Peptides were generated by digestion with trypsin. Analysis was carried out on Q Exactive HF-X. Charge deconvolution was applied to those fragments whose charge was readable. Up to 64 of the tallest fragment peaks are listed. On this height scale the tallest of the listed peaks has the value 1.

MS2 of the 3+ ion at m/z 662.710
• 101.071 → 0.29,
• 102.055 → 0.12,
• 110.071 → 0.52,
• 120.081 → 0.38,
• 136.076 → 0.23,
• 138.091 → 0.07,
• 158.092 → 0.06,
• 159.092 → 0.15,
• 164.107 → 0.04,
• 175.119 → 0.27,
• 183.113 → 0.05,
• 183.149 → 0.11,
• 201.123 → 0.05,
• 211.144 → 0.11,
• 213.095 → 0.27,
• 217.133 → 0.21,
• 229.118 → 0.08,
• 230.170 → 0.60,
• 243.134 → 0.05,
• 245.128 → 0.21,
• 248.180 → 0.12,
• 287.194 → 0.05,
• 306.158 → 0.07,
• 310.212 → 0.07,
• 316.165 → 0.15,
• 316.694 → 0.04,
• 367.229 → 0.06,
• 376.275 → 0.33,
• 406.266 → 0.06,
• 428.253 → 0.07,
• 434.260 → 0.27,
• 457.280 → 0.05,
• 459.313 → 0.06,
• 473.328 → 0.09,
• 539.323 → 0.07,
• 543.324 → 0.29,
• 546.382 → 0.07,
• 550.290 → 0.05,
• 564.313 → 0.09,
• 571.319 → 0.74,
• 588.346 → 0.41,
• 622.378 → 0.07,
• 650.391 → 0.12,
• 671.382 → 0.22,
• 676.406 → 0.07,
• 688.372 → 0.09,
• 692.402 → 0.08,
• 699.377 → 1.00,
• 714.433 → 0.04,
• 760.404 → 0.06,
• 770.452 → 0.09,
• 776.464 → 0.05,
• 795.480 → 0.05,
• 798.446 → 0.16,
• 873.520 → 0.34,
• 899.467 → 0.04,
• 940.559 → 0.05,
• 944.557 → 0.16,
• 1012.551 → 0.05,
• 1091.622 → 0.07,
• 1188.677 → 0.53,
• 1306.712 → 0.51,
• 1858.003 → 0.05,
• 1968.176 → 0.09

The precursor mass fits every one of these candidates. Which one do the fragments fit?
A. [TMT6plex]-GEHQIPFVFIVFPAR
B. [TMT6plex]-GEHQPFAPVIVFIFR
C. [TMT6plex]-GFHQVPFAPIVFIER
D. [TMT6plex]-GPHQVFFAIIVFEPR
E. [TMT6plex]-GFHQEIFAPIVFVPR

Answer: C

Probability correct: 99%
Annotation:
imm Q	101.071
imm E	102.055
imm H	110.071
imm F	120.081
y1-NH3	158.092
y1	175.119
internal PI-CO	183.149
internal PI	211.144
internal PF-CO	217.133
intact tag	230.170
internal IE	243.134
internal PF	245.128
b1	287.194
internal PIV	310.212
internal PFA	316.165
a2	406.266
b2	434.260
internal PIVF	457.280
a3	543.324
y4	564.313
b3	571.319
a4	671.382
b4	699.377
a5	770.452
y6	776.464
b5	798.446
y7	873.520
y8	944.557
y9	1091.622
y10	1188.677
b10-NH3	1306.712